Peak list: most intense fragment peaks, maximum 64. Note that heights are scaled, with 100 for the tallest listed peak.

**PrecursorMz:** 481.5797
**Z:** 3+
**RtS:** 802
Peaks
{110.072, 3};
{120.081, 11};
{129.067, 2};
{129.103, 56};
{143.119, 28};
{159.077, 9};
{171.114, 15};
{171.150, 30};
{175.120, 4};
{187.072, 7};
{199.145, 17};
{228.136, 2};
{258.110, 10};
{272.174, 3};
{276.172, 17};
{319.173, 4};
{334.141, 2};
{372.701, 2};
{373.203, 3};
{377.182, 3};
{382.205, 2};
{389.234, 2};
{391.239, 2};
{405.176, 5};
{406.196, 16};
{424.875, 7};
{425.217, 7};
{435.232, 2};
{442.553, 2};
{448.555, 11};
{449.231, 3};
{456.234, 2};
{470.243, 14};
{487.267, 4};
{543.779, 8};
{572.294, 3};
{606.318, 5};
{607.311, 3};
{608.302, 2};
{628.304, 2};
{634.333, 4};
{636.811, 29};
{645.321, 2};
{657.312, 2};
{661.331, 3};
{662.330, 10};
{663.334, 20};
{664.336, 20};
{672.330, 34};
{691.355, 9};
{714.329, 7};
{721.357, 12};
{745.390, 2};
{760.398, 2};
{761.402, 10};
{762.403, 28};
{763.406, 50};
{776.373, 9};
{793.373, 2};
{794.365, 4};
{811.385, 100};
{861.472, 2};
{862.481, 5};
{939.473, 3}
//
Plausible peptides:
  VAGEFKPGGGSHSGR - 0.99
Precursor mass error: +7.6 ppm
Backbone bonds with an ion: 11 of 14
Peptide ends: one end was not made by the enzyme
Stretches of unproven order: G9-S11, S13-G14
Peak assignments:
110.072 → imm(H)
120.081 → imm(F)
129.067 → AG internal
143.119 → a2
159.077 → GE-CO internal
171.114 → b2
175.120 → y1
187.072 → GE internal
228.136 → b3
258.110 → AGE internal
276.172 → FK internal
319.173 → y3
334.141 → GEF internal
405.176 → AGEF internal
406.196 → y9²⁺
424.875 → y13³⁺
448.555 → y14³⁺
456.234 → y4
470.243 → y10²⁺
543.779 → y11²⁺
608.302 → y12²⁺
636.811 → y13²⁺
657.312 → y7
672.330 → y14²⁺
714.329 → y8
793.373 → y9-H2O
794.365 → y9-NH3
811.385 → y9
939.473 → y10

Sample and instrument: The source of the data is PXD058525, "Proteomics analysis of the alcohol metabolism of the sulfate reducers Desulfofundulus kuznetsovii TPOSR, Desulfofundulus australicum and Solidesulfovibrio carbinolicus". Sample conditions: material: cells; genotype: wild type; treatment: electron donor: methanol; dose: 20 mM; medium: sulfate basal medium with cobalt and vitamin B12; time: mid-exponential phase. The digesting enzyme was trypsin. The mass spectrometer used was Orbitrap Exploris 480, with HCD as the fragmentation method.